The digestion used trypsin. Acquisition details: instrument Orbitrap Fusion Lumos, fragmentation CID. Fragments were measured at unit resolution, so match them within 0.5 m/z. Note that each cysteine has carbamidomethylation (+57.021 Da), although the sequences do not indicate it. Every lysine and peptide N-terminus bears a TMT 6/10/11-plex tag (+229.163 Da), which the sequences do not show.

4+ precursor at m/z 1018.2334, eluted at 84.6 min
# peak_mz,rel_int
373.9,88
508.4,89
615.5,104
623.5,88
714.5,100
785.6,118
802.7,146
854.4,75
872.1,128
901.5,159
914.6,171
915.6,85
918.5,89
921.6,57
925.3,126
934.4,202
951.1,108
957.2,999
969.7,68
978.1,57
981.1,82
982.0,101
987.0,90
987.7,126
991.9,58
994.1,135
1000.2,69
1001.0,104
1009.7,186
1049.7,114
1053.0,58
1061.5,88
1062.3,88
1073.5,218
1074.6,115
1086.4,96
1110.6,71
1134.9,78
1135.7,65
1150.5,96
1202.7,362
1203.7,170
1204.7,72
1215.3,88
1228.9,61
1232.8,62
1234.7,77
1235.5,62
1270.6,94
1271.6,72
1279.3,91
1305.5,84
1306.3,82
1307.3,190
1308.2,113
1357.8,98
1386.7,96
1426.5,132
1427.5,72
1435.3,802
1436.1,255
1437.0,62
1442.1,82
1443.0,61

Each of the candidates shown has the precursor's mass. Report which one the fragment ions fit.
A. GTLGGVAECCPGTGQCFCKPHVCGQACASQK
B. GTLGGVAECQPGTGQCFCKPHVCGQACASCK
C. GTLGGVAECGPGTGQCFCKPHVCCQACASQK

B, i.e. GTLGGVAECQPGTGQCFCKPHVCGQACASCK.

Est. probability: 0.99
Peak labels: {"y3": 623.5, "y5": 854.4, "y8": 1110.6, "y9": 1270.6, "y12^2": 802.7, "y13^2": 981.1, "y15^2": 1134.9, "y18^2": 1307.3, "y18^3": 872.1, "y19^2": 1357.8, "y21^3": 957.2, "y23^3": 1053.0, "b5": 615.5, "b6": 714.5, "b7": 785.6, "b8": 914.6, "b10": 1202.7, "b22^3": 934.4, "b23^3": 987.7, "b8 M+1": 915.6, "b10 M+1": 1203.7, "y9 M+1": 1271.6}